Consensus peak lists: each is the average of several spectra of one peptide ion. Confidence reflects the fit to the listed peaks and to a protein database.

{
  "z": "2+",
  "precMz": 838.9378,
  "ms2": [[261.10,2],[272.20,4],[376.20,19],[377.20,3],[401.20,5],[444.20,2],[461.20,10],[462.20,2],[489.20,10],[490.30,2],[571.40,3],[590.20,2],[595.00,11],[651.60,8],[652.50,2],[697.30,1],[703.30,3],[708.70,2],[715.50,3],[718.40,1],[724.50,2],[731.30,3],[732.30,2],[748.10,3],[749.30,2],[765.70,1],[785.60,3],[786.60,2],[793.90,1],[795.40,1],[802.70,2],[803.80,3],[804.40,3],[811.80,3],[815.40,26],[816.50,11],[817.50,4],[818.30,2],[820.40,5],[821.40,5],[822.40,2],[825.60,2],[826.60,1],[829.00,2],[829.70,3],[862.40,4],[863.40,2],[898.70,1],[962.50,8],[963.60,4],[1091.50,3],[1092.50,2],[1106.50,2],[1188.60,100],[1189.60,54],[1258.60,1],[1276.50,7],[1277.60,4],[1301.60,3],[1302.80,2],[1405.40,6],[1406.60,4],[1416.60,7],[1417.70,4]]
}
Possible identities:
1. FIDLPEFPFGLEPR (0.99)
Elemental formula: C82H117N17O21; Share of listed intensity explained: 78%; Backbone bonds with an ion: 10 of 13; Protein match: Betaine--homocysteine S-methyltransferase 1 (Bhmt, O09171); Species: Rattus norvegicus
Interpreted peaks: {"y10": 1188.60, "y10 iso1": 1189.60, "y7": 815.40, "b3": 376.20, "y10++": 595.00, "y7 iso1": 816.50, "b4": 489.20, "a4": 461.20, "y8": 962.50, "y12": 1416.60, "b11": 1276.50, "y3": 401.20, "y12 iso1": 1417.70, "y2": 272.20, "b11 iso1": 1277.60, "b7": 862.40, "y8 iso1": 963.60, "y9": 1091.50, "b3 iso1": 377.20, "y5": 571.40, "y11": 1301.60, "b4 iso1": 490.30, "b9": 1106.50, "b2": 261.10, "y9 iso1": 1092.50, "b7 iso1": 863.40, "y6": 718.40, "b6-H2O": 697.30, "b11-H2O": 1258.60}

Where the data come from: The sample derives from Rattus norvegicus. These are CID spectra. Fragments were measured at unit resolution, so match them within 0.5 m/z.